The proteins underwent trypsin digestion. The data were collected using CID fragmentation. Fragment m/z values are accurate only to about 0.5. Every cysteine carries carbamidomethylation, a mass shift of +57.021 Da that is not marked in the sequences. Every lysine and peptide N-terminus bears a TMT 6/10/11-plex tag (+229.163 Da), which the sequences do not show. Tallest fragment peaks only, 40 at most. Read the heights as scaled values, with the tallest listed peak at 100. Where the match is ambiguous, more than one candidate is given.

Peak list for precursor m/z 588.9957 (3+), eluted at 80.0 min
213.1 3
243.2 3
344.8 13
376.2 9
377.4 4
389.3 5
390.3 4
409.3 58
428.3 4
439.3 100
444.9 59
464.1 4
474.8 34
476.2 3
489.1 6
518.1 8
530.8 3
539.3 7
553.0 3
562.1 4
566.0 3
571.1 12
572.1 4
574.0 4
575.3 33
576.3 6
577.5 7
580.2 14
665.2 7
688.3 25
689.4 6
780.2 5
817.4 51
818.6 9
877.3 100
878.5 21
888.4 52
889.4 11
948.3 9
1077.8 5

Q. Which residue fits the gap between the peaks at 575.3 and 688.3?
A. The distance between the peaks is 113.0, which fits the residue mass of leucine or isoleucine (L/I), 113.1.

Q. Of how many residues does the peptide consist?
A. 13 residues.

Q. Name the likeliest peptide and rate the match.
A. VVFIEAPDFETLR - confident

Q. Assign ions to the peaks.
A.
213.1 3 ?
243.2 3 ?
344.8 13 b4++
376.2 9 ?
377.4 4 ?
389.3 5 y3
390.3 4 ?
409.3 58 b5++
428.3 4 b2
439.3 100 y7++
444.9 59 b6++
464.1 4 ?
474.8 34 y8++
476.2 3 ?
489.1 6 ?
518.1 8 y4
530.8 3 ?
539.3 7 y9++
553.0 3 ?
562.1 4 ?
566.0 3 ?
571.1 12 ?
572.1 4 ?
574.0 4 ?
575.3 33 b3
576.3 6 b3 iso1
577.5 7 ?
580.2 14 ?
665.2 7 y5
688.3 25 b4
689.4 6 b4 iso1
780.2 5 y6
817.4 51 b5
818.6 9 b5 iso1
877.3 100 y7
878.5 21 ?
888.4 52 b6
889.4 11 b6 iso1
948.3 9 y8
1077.8 5 ?

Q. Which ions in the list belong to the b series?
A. b2, b3, b4, b5 and b6.

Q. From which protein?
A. MAGUK p55 subfamily member 2 (MPP2, Q14168), residues 489 to 501.

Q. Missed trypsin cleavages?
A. Count: 0.

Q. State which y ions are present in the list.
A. y3, y4, y5, y6, y7, y8 and y9.